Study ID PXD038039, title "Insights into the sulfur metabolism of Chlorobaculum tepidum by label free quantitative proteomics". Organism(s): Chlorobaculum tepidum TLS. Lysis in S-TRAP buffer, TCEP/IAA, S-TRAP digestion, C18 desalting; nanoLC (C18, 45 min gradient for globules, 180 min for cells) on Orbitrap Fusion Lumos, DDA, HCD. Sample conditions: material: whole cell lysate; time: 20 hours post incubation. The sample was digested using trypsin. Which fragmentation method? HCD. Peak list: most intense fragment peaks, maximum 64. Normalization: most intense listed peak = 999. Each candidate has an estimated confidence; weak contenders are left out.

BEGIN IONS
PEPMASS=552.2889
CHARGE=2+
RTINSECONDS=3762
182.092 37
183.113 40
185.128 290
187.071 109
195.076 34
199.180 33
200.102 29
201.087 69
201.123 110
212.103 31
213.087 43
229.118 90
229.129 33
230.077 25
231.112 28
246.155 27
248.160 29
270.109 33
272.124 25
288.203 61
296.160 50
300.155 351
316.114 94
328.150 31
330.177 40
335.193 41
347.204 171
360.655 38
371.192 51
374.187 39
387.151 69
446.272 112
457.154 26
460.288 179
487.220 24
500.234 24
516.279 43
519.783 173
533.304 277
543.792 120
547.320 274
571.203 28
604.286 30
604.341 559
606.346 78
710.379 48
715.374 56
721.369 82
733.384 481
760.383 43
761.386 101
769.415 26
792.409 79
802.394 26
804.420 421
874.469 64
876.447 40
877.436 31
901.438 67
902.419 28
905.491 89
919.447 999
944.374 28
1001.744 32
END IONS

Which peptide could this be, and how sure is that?
- ALDAEASGTLR (99%)

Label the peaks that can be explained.
919.447 (y_9), 604.341 (y_6), 733.384 (y_7), 804.420 (y_8), 300.155 (b_3), 185.128 (b_2), 533.304 (y_5), 446.272 (y_4), 201.123 (int. LD-CO), 187.071 (int. DA), 316.114 (int. DAE), 229.118 (int. LD), 387.151 (int. DAEA), 201.087 (int. AE), 901.438 (y_9-H2O), 288.203 (y_2), 715.374 (y_7-H2O), 371.192 (b_4), 516.279 (y_5-NH3), 902.419 (y_9-NH3), 272.124 (int. AEA), 500.234 (b_5)
Probable co-eluting peptide: QALADTGLSTK/2 at m/z 552.80, with 200.102 (b_2), 248.160 (y_2), 335.193 (y_3), 606.346 (y_6), 721.369 (y_7), 792.409 (y_8), 905.491 (y_9)